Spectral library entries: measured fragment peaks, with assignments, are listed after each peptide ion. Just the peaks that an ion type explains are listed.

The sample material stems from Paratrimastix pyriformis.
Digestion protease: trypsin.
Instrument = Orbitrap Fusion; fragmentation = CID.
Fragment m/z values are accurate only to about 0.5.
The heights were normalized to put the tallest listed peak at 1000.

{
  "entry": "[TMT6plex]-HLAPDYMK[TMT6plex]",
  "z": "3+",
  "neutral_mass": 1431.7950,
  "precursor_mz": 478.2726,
  "peak_list": [[276.3, 33, "b3++"], [335.8, 28, "y3++"], [367.3, 43, "b1"], [376.3, 183, "y1"], [377.3, 27, "y1 13C"], [382.4, 116, "b5++"], [432.9, 58, "y5-H2O++"], [441.8, 1000, "y5++"], [463.8, 203, "b6++"], [507.4, 163, "y2"], [529.4, 61, "b7++"], [551.3, 526, "b3"], [552.4, 78, "b3 13C"], [670.4, 64, "y3"], [671.5, 14, "y3 13C"], [763.6, 36, "b5"], [785.5, 31, "y4"], [882.4, 25, "y5"], [926.6, 15, "b6"]]
}
Posterior probability: 99%

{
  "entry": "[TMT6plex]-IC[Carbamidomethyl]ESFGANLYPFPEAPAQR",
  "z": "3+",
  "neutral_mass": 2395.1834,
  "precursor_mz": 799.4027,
  "peak_list": [[384.9, 96, "y7++"], [462.4, 26, "b6++"], [471.3, 80, "y4"], [472.2, 16, "y4 13C"], [506.9, 312, "y9++"], [542.2, 64, "y5"], [543.2, 18, "y5 13C"], [554.9, 99, "b8++"], [588.5, 148, "y10++"], [611.5, 1000, "b9++"], [693.1, 559, "b10++"], [741.7, 23, "b11++"], [768.3, 179, "y7"], [769.4, 70, "y7 13C"], [815.3, 24, "b12++"], [866.5, 31, "b5"], [963.8, 56, "b15++"], [994.5, 33, "b7"], [995.6, 14, "b7 13C"], [1012.5, 568, "y9"], [1108.5, 34, "b8"], [1109.6, 23, "b8 13C"], [1175.6, 54, "y10"], [1176.6, 49, "y10 13C"], [1221.7, 77, "b9"], [1222.7, 52, "b9 13C"], [1384.8, 131, "b10 or y12-H2O"], [1385.8, 137, "y12-NH3"], [1386.9, 28, "y12-NH3 13C"], [1628.9, 13, "b12"], [1629.9, 15, "b12 13C"]]
}
Posterior probability: 99%